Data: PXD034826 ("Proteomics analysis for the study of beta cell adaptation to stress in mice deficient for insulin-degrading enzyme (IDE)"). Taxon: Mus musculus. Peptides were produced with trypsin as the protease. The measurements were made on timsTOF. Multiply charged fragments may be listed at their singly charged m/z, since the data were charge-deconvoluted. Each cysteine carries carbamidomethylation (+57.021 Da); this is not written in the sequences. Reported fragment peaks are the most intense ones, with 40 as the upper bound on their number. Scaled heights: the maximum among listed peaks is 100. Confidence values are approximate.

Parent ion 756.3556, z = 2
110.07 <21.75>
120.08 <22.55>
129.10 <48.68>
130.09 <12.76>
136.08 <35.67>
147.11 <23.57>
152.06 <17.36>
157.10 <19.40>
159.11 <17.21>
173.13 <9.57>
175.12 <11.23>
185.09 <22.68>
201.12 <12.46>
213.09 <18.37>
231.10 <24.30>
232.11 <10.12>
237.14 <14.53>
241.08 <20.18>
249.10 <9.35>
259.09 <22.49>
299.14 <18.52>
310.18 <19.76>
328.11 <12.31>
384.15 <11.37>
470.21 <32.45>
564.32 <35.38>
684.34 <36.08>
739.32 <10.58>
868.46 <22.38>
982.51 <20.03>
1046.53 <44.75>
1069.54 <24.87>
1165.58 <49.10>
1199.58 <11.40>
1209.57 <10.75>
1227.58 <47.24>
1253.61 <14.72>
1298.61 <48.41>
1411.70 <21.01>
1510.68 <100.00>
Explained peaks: 129.10 [y1-H2O] | 130.09 [y1-NH3] | 136.08 [immonium Y] | 147.11 [y1] | 231.10 [a2] | 241.08 [b2-H2O] | 259.09 [b2] | 299.14 [internal PSN] | 310.18 [y2] | 328.11 [b3-H2O] | 470.21 [y3] | 684.34 [y5] | 739.32 [b7-H2O] | 868.46 [y7] | 982.51 [y8] | 1069.54 [y9] | 1253.61 [y11]
Plausible peptides:
  EESPSNLATLCYK 99%
Molecular formula: C64H102N16O24S | Explained intensity: 41% | Cleavages seen: 8 of 12 | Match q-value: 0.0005 | From protein: Protein HID1 (Hid1, Q8R1F6) | Stretches of unproven order: S3-P4, L7-A8, T9-L10